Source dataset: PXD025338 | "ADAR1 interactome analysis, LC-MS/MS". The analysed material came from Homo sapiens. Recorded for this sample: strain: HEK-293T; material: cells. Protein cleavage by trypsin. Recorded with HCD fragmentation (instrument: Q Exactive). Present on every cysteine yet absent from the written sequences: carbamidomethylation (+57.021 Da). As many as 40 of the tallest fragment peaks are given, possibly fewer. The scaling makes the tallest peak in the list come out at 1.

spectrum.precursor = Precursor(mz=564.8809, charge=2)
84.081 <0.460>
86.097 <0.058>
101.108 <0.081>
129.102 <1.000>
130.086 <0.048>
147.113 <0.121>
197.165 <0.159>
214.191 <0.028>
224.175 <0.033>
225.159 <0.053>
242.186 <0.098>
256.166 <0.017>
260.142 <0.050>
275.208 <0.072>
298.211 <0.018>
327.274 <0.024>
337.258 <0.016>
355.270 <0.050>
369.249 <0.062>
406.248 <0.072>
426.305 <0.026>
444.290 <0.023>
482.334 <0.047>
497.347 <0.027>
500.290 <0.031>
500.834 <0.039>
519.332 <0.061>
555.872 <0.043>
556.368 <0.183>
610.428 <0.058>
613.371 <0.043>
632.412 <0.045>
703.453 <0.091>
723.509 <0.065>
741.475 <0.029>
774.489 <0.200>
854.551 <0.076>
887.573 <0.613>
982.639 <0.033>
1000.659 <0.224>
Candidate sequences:
1. KILAAIIMKK: confident
Mods: none
Explained intensity: 93%
Backbone bonds with an ion: 9 of 9
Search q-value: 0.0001
Species: Homo sapiens
Assigned peaks:
84.081 <0.460> "immonium K-NH3"
86.097 <0.058> "immonium L/I"
101.108 <0.081> "a1"
129.102 <1.000> "y1-H2O"
130.086 <0.048> "y1-NH3"
147.113 <0.121> "y1"
197.165 <0.159> "?"
214.191 <0.028> "a2"
224.175 <0.033> "b2-H2O"
225.159 <0.053> "b2-NH3"
242.186 <0.098> "b2"
256.166 <0.017> "int(LAA)"
260.142 <0.050> "int(MK)"
275.208 <0.072> "y2"
298.211 <0.018> "int(ILA)"
327.274 <0.024> "a3"
337.258 <0.016> "b3-H2O"
355.270 <0.050> "b3"
369.249 <0.062> "int(ILAA)"
406.248 <0.072> "y3"
426.305 <0.026> "b4"
444.290 <0.023> "y8(2+)"
482.334 <0.047> "?"
497.347 <0.027> "b5"
500.290 <0.031> "?"
500.834 <0.039> "y9(2+)"
519.332 <0.061> "y4"
555.872 <0.043> "prec-H2O(2+)"
556.368 <0.183> "prec-NH3(2+)"
610.428 <0.058> "b6"
613.371 <0.043> "?"
632.412 <0.045> "y5"
703.453 <0.091> "y6"
723.509 <0.065> "b7"
741.475 <0.029> "?"
774.489 <0.200> "y7"
854.551 <0.076> "b8"
887.573 <0.613> "y8"
982.639 <0.033> "b9"
1000.659 <0.224> "y9"